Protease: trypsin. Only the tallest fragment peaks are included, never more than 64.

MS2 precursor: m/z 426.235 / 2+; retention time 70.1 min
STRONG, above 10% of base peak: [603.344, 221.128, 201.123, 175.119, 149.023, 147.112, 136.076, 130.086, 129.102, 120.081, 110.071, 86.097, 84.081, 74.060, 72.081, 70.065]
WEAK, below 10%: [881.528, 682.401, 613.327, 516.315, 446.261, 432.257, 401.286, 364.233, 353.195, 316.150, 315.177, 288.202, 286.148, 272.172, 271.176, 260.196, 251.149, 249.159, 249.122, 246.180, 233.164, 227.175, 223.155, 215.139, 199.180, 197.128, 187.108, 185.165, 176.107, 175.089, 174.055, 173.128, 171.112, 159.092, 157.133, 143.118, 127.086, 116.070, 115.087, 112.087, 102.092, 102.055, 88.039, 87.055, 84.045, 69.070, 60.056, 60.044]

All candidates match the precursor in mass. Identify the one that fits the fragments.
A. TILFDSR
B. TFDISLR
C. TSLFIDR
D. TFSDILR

D. Totals of matched b and y ions: 2 for A, 4 for B, 1 for C and 6 for D.

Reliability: secure
Ions assigned: 86.097: immonium L/I; 120.081: immonium F; 221.128: a2; 175.119: y1; 603.344: y5; 74.060: a1; 401.286: y3; 271.176: y2-17; 288.202: y2; 60.044: immonium S; 516.315: y4; 316.150: int SDI; 112.087: immonium R-17; 199.180: int IL-28; 249.122: b2; 88.039: immonium D; 227.175: int IL